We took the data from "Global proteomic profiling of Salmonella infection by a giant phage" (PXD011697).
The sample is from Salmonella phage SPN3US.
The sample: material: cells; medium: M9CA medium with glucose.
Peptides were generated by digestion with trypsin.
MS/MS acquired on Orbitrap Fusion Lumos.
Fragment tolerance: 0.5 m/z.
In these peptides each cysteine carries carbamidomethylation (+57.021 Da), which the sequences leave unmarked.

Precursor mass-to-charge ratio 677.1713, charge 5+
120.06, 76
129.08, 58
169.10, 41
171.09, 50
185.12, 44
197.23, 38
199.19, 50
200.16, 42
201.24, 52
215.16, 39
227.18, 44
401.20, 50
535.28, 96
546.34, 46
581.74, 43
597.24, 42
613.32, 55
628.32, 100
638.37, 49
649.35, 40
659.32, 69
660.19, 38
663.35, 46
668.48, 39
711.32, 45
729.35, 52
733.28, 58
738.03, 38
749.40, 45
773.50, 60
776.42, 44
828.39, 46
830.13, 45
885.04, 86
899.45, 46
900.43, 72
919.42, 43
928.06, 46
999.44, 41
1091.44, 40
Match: GKTDLITVAVEPTDSPVIAQALAGEEIKPGPHK (0.50); else GKTDLITVAVEPTDSPVIAQALAGEELKPGPHK (0.50)
Observed mass: 3380.820 Da
Interpreted peaks for the first candidate: 129.08 y1-H2O | 535.28 y5 | 628.32 b6 | 663.35 y6 | 711.32 b7-H2O | 729.35 b7 | 738.03 y14++ | 773.50 y15++ | 776.42 y7 | 828.39 b8 | 830.13 y16++ | 899.45 b9 | 928.06 y18++ | 1091.44 y10